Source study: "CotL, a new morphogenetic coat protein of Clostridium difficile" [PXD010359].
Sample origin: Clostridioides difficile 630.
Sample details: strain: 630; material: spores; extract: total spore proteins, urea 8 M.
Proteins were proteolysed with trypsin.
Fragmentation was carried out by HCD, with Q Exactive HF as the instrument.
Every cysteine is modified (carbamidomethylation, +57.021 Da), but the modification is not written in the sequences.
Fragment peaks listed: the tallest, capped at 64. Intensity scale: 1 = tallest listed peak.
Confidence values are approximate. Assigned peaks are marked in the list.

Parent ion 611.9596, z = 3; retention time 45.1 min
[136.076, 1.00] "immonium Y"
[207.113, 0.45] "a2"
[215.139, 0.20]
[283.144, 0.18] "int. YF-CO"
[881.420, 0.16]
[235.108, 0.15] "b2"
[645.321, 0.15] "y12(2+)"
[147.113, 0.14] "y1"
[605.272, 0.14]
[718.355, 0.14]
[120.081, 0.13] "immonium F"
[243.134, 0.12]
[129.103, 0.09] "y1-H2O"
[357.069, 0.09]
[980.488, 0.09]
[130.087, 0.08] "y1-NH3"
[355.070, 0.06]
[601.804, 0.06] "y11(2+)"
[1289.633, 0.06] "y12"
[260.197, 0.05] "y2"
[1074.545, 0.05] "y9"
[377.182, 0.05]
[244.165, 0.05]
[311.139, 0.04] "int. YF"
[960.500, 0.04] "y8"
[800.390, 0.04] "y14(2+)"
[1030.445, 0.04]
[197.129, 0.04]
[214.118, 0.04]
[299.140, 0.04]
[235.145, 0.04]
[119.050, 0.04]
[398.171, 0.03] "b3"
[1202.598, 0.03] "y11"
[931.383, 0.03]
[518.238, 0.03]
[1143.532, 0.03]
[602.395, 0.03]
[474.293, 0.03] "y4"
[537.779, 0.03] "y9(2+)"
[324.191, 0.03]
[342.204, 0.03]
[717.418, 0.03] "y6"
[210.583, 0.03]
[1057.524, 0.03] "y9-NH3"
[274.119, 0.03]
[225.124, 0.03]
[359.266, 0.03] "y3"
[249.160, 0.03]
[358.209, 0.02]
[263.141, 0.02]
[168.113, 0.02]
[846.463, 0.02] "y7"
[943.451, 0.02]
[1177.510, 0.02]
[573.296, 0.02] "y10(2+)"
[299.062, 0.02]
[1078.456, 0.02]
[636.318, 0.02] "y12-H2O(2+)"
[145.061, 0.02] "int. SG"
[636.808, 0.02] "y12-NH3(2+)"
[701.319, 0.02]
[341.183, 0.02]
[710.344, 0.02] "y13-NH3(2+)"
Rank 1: AYYFSGANNEDKDVIK (confident, 99%)
Theoretical neutral mass: 1832.8581 Da
Explained intensity: 63%
Neutral mass: 1832.857 Da
Stretches of unproven order: A1-Y2, D11-K12